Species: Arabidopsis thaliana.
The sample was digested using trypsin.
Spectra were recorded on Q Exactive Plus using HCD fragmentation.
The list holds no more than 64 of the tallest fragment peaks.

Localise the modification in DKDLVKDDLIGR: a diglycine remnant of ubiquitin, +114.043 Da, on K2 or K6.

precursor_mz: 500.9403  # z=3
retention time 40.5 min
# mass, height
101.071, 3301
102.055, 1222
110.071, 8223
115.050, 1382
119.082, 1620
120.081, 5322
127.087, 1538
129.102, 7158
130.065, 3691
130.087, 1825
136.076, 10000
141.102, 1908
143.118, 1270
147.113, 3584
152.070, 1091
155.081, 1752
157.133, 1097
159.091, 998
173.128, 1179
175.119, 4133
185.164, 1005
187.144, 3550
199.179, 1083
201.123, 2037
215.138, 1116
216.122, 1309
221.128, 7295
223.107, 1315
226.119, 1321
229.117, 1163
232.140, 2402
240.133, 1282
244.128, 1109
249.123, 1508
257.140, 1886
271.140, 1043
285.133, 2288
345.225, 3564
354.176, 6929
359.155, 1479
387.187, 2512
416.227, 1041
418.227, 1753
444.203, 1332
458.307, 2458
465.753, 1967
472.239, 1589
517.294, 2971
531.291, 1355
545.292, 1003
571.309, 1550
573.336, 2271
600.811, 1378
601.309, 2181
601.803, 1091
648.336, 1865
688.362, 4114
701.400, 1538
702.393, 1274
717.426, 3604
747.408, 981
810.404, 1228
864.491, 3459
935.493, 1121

The assignment to K6 agrees with y7(2+) at 465.753, b4 at 472.239 and b5 at 571.309, while the assignment to K2 does not. DKDLVK(+114.04)DDLIGR, modified at K6.

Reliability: 99%
Annotated peaks: y1 175.12, y6 688.36, y3 345.23, y4 458.31, y2 232.14, y5 573.34, y7(2+) 465.75, b4 472.24, b5 571.31, b3 359.16, b2-H2O 226.12, b2 244.13